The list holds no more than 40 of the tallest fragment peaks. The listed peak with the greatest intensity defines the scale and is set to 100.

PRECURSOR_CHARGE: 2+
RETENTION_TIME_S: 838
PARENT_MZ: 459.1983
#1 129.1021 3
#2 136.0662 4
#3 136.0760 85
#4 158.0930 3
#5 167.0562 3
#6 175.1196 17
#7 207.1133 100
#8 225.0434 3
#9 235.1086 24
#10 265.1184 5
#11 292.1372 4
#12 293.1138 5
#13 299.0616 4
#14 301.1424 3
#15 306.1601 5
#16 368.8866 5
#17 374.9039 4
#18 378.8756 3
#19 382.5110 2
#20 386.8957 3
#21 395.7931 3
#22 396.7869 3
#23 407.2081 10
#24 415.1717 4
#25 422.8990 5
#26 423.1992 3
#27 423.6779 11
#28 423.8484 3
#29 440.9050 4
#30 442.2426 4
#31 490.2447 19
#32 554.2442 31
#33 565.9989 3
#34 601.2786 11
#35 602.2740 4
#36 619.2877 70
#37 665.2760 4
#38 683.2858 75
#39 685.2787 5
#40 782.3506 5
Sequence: AYEM(+15.99)TMR [near certain]
Calculated mass: 916.3783 Da
Precursor mass error: +4.1 ppm
Cleavages seen: 6 of 6
From protein: Rhombotin-2 (LMO2, P25791)
Organism: Homo sapiens
Order not fixed by the main ion series: none
Annotated peaks:
imm(Y) 136.0760
y1-NH3 158.0930
y1 175.1196
a2 207.1133
b2 235.1086
internal YE-CO 265.1184
internal YE 293.1138
y2 306.1601
y3 407.2081
y6^2 423.6779
y4-CH4SO 490.2447
y4 554.2442
y5-CH4SO 619.2877
y5-H2O 665.2760
y5 683.2858
y6-CH4SO 782.3506

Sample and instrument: Derived from Homo sapiens. Cleavage enzyme: trypsin. Fragmentation was done with HCD.